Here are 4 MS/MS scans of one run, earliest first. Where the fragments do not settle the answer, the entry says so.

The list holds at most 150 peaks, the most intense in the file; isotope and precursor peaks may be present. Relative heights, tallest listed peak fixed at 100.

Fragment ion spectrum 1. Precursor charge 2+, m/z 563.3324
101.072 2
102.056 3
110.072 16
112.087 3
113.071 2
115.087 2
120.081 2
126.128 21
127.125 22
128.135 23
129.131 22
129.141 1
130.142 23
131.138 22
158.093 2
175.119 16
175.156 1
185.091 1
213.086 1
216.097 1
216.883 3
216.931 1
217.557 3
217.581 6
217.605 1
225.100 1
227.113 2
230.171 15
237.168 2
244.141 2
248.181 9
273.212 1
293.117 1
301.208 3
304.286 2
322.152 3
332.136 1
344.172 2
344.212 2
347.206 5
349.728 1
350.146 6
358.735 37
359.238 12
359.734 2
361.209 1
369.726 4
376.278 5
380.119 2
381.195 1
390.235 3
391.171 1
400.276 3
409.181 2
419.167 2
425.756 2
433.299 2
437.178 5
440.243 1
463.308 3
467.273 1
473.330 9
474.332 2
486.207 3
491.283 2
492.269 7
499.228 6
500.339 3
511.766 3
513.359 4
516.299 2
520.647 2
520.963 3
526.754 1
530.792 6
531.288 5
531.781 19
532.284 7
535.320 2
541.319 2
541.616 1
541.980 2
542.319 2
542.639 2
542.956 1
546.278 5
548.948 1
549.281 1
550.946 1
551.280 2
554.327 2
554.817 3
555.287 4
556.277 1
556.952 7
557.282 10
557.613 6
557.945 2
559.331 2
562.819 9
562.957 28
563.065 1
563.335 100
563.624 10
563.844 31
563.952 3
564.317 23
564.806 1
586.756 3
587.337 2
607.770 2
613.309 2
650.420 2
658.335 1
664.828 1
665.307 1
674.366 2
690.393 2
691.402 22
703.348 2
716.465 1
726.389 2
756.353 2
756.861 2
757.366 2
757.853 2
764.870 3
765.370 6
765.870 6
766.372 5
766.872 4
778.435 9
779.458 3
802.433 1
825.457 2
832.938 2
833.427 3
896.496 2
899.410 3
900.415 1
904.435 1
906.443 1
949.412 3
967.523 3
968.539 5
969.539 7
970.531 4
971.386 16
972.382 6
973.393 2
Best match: (tmt)-AVLHEATR
Confidence: fairly confident, 90%
Alternatives: none
Modified residues: a TMT 6/10/11-plex tag on the N-terminus
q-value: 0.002
Protein match: Sterile alpha motif domain containing 9 (Samd9, A0A0G2JVW6)
Residues whose order the peaks leave open: none
What each peak is: 563.335: precursor++, 128.135: tag reporter, 130.142: tag reporter, 131.138: tag reporter, 127.125: tag reporter, 129.131: tag reporter, 126.128: tag reporter, 175.119: y1, 110.072: immonium H, 230.171: tag ion, 347.206: y3, 513.359: b3, 390.235: b5++, 554.817: precursor-NH3++, 301.208: b1, 102.056: immonium E, 400.276: b2, 112.087: immonium R-NH3, 779.458: b5, 726.389: y6, 158.093: y1-NH3, 425.756: b6++, 650.420: b4, 825.457: y7, 613.309: y5, 554.327: precursor-H2O++, 273.212: a1, 467.273: b7-H2O++, 129.141: tag reporter

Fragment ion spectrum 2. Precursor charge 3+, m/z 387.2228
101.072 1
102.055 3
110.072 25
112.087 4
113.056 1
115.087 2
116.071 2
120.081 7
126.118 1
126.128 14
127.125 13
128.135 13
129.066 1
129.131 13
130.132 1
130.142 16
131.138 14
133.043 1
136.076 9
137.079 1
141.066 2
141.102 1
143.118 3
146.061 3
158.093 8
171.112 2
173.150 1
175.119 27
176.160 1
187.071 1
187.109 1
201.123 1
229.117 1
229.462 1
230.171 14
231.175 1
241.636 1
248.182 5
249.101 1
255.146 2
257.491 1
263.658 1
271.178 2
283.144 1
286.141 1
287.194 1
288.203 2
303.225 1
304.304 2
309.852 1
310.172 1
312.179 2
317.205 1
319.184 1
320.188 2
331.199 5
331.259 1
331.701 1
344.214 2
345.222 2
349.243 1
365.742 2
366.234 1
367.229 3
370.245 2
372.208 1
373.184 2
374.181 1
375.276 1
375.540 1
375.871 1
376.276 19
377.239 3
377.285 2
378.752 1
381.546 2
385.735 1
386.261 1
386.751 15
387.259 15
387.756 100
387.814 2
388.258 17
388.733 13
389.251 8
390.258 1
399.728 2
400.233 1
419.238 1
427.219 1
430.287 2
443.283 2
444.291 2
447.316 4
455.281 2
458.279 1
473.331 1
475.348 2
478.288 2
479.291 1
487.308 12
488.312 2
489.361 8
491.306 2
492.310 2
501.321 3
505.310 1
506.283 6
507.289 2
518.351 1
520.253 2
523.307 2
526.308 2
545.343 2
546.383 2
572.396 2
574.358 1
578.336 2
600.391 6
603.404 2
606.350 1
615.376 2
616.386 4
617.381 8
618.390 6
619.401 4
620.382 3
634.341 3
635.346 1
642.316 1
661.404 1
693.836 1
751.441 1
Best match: (tmt)-FEQHTIR
Confidence: leaning, 65%
Alternatives: none
What each peak is: 175.119: y1, 110.072: immonium H, 130.142: tag reporter, 126.128: tag reporter, 230.171: tag ion, 131.138: tag reporter, 129.131: tag reporter, 128.135: tag reporter, 127.125: tag reporter, 158.093: y1-NH3, 389.251: y3, 120.081: immonium F, 506.283: b2, 112.087: immonium R-NH3, 634.341: b3, 377.239: b1, 102.055: immonium E, 381.546: precursor-NH3+++, 288.203: y2, 526.308: y4, 255.146: y4-NH3++, 271.178: y2-NH3, 507.289: b2 M+1, 478.288: a2, 390.258: y3 M+1, 635.346: b3 M+1, 349.243: a1, 101.072: immonium Q, 231.175: tag ion M+1, 126.118: tag reporter, 479.291: a2 M+1, 606.350: a3, 130.132: tag reporter, 263.658: y4++

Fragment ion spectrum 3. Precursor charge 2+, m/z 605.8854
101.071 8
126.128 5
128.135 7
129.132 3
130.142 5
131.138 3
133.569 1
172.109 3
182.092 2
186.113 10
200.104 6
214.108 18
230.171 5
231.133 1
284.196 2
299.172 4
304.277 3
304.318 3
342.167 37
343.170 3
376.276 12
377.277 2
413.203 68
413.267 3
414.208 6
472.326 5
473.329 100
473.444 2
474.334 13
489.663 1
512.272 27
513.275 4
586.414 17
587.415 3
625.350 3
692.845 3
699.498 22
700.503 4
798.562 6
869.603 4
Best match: (ac)-EQIVLPIK(tmt)
Confidence: tentative, 50%
Alternatives: (ac)-EQIVLIPK(tmt), doubtful, 5%
Two adjacent residues could be the other way round.
What each peak is, assuming the first: 413.203: b3, 512.272: b4, 699.498: y4, 586.414: y3, 376.276: y1, 101.071: immonium Q, 128.135: tag reporter, 798.562: y5, 414.208: b3 M+1, 230.171: tag ion, 130.142: tag reporter, 126.128: tag reporter, 700.503: y4 M+1, 513.275: b4 M+1, 587.415: y3 M+1, 625.350: b5, 131.138: tag reporter, 129.132: tag reporter, 377.277: y1 M+1

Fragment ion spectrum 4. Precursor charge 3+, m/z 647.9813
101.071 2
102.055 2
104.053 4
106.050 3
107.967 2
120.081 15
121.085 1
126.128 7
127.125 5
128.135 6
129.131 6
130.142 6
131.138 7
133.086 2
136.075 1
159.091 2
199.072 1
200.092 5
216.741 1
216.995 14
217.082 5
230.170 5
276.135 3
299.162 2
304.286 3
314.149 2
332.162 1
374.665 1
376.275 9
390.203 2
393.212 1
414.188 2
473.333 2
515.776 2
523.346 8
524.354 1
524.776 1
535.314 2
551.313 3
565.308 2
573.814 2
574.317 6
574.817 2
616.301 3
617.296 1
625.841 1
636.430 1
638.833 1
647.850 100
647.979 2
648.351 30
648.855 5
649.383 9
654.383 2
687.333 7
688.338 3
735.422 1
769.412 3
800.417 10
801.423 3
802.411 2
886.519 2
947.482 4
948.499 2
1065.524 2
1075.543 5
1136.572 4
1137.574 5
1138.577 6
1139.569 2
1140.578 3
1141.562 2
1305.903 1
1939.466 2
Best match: unknown

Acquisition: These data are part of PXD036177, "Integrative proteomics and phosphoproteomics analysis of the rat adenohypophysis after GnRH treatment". Sample from Rattus norvegicus. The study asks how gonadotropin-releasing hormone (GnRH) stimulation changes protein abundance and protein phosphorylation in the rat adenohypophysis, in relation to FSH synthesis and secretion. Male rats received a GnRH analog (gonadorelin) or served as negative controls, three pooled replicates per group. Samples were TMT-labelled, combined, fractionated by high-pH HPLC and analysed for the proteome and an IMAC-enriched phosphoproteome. Adenohypophysis lysed in 8 M urea, reduced, alkylated, trypsin digested, TMT labelled, high-pH reverse-phase fractionated, IMAC phosphopeptide enrichment; EASY-nLC 1200 nanoLC coupled to Q Exactive HF-X, DDA, MaxQuant. The sample: material: adenohypophysis; multiplexed conditions: negative control and GnRH (gonadorelin) treated. Proteins were cut into peptides with trypsin. Method used for fragmentation: HCD.